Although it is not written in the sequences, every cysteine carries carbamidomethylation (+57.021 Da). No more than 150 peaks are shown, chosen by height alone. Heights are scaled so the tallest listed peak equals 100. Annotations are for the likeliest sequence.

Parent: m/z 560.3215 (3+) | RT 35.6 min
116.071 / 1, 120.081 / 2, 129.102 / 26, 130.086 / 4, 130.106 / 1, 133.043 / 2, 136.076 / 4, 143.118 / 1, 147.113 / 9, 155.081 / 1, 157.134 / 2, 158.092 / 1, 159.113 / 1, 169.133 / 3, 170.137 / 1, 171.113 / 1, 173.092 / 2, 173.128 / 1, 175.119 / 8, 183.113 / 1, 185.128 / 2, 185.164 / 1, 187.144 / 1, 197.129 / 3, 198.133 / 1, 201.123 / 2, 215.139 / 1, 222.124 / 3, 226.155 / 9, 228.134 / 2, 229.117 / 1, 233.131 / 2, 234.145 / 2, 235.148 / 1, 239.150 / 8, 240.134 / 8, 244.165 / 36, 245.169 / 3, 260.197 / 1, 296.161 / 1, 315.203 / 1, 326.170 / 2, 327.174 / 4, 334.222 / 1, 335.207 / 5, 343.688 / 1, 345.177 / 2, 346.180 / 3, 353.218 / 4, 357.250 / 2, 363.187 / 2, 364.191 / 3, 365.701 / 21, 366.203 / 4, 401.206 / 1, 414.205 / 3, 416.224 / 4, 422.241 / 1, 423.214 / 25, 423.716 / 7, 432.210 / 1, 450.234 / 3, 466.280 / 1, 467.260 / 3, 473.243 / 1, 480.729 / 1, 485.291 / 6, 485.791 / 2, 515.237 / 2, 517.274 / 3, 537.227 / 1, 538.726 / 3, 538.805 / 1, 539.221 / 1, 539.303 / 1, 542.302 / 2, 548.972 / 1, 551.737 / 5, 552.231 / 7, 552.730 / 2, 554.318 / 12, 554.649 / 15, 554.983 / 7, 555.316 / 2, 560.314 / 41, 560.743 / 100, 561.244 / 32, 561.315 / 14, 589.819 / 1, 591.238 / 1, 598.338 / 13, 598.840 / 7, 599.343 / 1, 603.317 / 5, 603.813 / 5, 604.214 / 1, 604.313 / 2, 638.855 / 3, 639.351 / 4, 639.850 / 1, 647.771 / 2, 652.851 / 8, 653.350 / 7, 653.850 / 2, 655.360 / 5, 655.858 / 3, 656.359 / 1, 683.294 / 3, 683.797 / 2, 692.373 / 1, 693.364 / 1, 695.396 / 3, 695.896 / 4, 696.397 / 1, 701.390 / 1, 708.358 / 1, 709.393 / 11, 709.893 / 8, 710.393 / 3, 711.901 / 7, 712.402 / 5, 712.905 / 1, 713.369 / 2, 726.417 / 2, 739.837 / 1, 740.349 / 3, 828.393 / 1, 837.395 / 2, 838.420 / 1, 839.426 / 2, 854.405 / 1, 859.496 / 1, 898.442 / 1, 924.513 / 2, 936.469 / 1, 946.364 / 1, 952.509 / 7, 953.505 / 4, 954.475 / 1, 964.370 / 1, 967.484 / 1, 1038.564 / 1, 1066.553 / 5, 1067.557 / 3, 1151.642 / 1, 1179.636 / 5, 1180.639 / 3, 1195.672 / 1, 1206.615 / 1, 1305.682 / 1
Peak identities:
- 147.113: y1
- 244.165: y2
- 357.250: y3
- 485.291: y8++
- 1195.672: y10
- 598.338: y10++
- 655.360: y11++
- 711.901: y12++
- 129.102: y1-H2O
- 130.086: y1-NH3
- 226.155: y2-H2O
- 589.819: y10-NH3++
- 239.150: b2-H2O
- 240.134: b2-NH3
- 120.081: b2-H2O++
- 353.218: b3-NH3
- 466.280: b4-H2O
- 467.260: b4-NH3
- 692.373: b6-H2O
- 693.364: b6-NH3
- 1206.615: b10-NH3
- 603.317: b10-H2O++
- 1305.682: b11-NH3
- 652.851: b11-H2O++
- 709.393: b12-H2O++
- 554.318: precursor-H2O+++
- 554.649: precursor-NH3+++
- 130.106: y1-H2O iso1
- 245.169: y2 iso1
- 485.791: y8++ iso1
- 554.983: precursor-NH3+++ iso1
- 555.316: precursor-NH3+++ iso2
- 598.840: y10++ iso1
- 599.343: y10++ iso2
- 653.350: b11-H2O++ iso1
- 653.850: b11-H2O++ iso2
- 655.858: y11++ iso1
- 656.359: y11++ iso2
- 709.893: b12-H2O++ iso1
- 710.393: b12-H2O++ iso2
- 712.402: y12++ iso1
- 712.905: y12++ iso2
Best match: QKLNPELRDEVLPK
Estimated probability: 99%
PTMs: none | Chemical formula: C74H127N21O23 | Theoretical neutral mass: 1677.9414 Da | Precursor mass error: +0.8 ppm | Cleavages seen: 7 of 13 | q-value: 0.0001

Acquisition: The material is from Moorella thermoacetica ATCC 39073. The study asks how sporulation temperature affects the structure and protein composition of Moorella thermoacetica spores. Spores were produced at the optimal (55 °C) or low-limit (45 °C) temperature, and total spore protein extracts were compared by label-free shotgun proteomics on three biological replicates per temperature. Sample details: strain: ATCC 39073; material: spores; treatment: sporulation at 55 °C; medium: meat liver agar; extract: total spore protein extract. Digestion protease: trypsin. The fragmentation method was HCD, and the measurements were made on Exactive Plus.